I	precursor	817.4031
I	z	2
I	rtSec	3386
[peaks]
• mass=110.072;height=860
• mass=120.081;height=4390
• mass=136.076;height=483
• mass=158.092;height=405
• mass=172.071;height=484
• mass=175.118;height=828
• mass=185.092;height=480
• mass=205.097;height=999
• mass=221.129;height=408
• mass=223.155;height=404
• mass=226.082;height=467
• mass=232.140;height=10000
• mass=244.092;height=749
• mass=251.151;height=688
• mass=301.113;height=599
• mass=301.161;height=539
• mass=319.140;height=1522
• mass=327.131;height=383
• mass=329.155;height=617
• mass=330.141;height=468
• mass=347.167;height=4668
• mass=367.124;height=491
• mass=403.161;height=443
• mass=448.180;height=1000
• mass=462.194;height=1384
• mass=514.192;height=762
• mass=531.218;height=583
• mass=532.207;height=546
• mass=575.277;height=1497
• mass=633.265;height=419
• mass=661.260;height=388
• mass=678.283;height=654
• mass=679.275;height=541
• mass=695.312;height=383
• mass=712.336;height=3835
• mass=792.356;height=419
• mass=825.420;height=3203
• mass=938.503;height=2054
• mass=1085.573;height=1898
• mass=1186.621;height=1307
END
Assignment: FGNETFIIHLDN(deam)GR
Assignment confidence: 99%
Molecular formula: C73H108N20O23; Precursor mass error: +1.2 ppm; Bond coverage: 12 of 13; Protein: Extracellular serine/threonine protein kinase FAM20C (FAM20C, Q8IXL6); Position in protein: 468-481; Taxon: Homo sapiens; Measured neutral mass: 1632.792 Da
Ions assigned: {"y1": 175.118, "y2": 232.140, "y3": 347.167, "y4": 462.194, "y5": 575.277, "y6": 712.336, "y7": 825.420, "y8": 938.503, "y9": 1085.573, "y10": 1186.621, "b2": 205.097, "b3": 319.140, "b4": 448.180, "y1-17": 158.092, "y3-18": 329.155, "y3-17": 330.141, "y6-17": 695.312, "b5-18": 531.218, "b5-17": 532.207, "b6-18": 678.283, "b6-17": 679.275, "b7-17": 792.356, "int GN": 172.071, "int IH-28": 223.155, "int NE-18": 226.082, "int NE": 244.092, "int IH": 251.151, "int GNE": 301.113, "imm H": 110.072, "imm F": 120.081}

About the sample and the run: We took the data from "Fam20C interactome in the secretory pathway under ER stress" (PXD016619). Organism of origin: Homo sapiens. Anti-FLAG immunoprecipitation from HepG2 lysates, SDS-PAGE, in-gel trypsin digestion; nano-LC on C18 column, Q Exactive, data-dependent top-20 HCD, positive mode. The sample: strain: HepG2; material: cells; genotype: FLAG-tagged Fam20C overexpression; extract: anti-FLAG immunoprecipitation, in-gel digest. Proteins were cut into peptides with trypsin. The spectra come from Q Exactive, and fragmentation was by HCD.